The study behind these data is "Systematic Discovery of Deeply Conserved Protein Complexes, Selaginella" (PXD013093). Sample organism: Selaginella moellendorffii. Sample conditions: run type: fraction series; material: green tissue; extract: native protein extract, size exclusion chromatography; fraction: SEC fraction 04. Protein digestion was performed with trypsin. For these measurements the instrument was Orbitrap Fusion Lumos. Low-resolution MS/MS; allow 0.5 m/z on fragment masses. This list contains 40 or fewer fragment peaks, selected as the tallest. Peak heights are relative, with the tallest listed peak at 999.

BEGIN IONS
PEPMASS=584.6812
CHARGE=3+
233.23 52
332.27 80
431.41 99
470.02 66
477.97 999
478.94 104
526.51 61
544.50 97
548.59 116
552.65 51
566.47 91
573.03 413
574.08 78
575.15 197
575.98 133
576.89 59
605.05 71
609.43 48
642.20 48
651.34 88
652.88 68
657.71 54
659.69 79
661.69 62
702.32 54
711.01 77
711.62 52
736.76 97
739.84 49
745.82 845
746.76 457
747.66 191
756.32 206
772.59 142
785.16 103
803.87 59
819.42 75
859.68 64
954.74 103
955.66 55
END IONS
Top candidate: LKPIPVGTSSDLLVGQK
Confidence: 99%
Elemental formula: C79H138N20O24; Calculated mass: 1751.0193 Da; Error: +1.4 ppm; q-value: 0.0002
Ions assigned: y3 at 332.27; y4 at 431.41; y5-H2O at 526.51; y5 at 544.50; b11 2+ at 548.59; b12 2+ at 605.05; y13 2+ at 651.34; y6 at 657.71; b13 2+ at 661.69; b14 2+ at 711.01; b15 2+ at 739.84; y15 2+ at 756.32; y7 at 772.59; b16 2+ at 803.87; y8 at 859.68